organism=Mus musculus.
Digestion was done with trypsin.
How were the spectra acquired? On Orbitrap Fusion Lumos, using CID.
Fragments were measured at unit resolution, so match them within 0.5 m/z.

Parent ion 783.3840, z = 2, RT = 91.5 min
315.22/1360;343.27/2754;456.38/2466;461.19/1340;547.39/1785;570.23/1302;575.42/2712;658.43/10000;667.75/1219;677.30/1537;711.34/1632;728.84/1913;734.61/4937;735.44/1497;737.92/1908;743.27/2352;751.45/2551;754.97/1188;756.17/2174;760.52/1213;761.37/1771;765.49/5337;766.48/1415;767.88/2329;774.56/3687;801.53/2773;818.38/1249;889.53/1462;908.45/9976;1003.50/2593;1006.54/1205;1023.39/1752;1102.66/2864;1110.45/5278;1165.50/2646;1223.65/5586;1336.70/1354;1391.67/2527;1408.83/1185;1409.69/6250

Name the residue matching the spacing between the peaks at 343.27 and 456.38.
Gap of 113.11 observed, consistent with residue mass 113.08 for leucine or isoleucine (L/I).

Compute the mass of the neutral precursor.
1564.753 Da. Working: subtract the proton mass 1.00728 from the m/z, then multiply by 2.

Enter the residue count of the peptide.
Number of residues: 11.

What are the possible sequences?
[TMT6plex]-LLSDC[Carbamidomethyl]ANVC[Carbamidomethyl]ER
Match confidence: firm
Other candidates: nothing close

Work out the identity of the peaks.
* 658.43 = b4
* 908.45 = y7
* 1223.65 = y10
* 1110.45 = y9
* 774.56 = precursor-H2O++
* 1102.66 = b8
* 343.27 = b1
* 1003.50 = b7
* 1391.67 = b10
* 456.38 = b2
* 1023.39 = y8
* 677.30 = y5
* 889.53 = b6
* 315.22 = a1
* 818.38 = b5

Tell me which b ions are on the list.
b1, b2, b4, b5, b6, b7, b8 and b10.

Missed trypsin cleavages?
No missed sites.

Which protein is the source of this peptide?
Beta-crystallin A2 (Cryba2, Q9JJV1), residues 29 to 39.